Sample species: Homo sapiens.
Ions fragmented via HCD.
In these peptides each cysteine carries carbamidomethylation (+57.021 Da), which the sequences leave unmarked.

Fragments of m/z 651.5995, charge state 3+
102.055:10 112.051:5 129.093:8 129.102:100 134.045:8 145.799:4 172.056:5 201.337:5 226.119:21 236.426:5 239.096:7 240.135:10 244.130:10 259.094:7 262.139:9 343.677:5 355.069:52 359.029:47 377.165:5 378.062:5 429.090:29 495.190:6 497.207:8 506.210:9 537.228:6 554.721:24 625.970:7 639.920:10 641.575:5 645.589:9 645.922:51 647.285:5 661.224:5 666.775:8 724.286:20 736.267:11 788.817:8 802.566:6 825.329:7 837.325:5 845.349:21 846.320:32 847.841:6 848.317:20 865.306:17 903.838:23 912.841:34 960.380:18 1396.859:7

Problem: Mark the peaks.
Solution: {"prec-17^3": 645.92, "y15^2": 912.84, "b14^2": 846.32, "y9^2": 554.72, "y15-18^2": 903.84, "b7": 845.35, "b12^2": 724.29, "y14^2": 848.32, "b8": 960.38, "y7": 865.31, "y6": 736.27, "y2-18": 244.13, "imm. E": 102.06, "b2-18": 240.14, "y2": 262.14, "y4": 506.21, "prec-18^3": 645.59, "y1": 134.05, "b13^2": 788.82, "b11^2": 666.78, "y8^2": 497.21, "internal EE": 259.09, "b14-18^2": 837.33, "y3": 377.17}

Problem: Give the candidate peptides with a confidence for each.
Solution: KEEEEAEDKEDDEDKD (near certain)